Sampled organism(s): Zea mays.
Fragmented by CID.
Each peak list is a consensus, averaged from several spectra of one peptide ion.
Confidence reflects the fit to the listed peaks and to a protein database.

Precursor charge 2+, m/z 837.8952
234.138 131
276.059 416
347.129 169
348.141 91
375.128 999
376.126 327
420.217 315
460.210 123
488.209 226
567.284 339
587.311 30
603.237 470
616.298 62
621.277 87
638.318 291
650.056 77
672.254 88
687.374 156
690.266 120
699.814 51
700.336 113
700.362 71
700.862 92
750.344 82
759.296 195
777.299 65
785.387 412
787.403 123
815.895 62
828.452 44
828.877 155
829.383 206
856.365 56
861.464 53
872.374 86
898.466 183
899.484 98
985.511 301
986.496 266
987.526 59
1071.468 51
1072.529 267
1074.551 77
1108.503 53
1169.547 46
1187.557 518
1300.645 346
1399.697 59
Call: C(+57.02)DVLDSSIFAFWSK
Estimated confidence: 99%
Molecular formula: C77H111N17O23S; Cleavages seen: 11 of 13; Order not shown by the fragments: C1-D2, S13-K14
What each peak is:
234.138 131 y2
276.059 416 b2
347.129 169 a3
348.141 91 unknown
375.128 999 b3
376.126 327 b3 iso1
420.217 315 y3
460.210 123 a4
488.209 226 b4
567.284 339 y4
587.311 30 unknown
603.237 470 b5
616.298 62 unknown
621.277 87 unknown
638.318 291 y5
650.056 77 unknown
672.254 88 b6-H2O
687.374 156 unknown
690.266 120 b6
699.814 51 unknown
700.336 113 unknown
700.362 71 y12++
700.862 92 y12++ iso1
750.344 82 unknown
759.296 195 b7-H2O
777.299 65 b7
785.387 412 y6
787.403 123 unknown
815.895 62 unknown
828.452 44 unknown
828.877 155 precursor-H2O++
829.383 206 precursor-NH3++
856.365 56 unknown
861.464 53 unknown
872.374 86 b8-H2O
898.466 183 y7
899.484 98 y7 iso1
985.511 301 y8
986.496 266 unknown
987.526 59 unknown
1071.468 51 unknown
1072.529 267 y9
1074.551 77 unknown
1108.503 53 unknown
1169.547 46 y10-H2O
1187.557 518 y10
1300.645 346 y11
1399.697 59 y12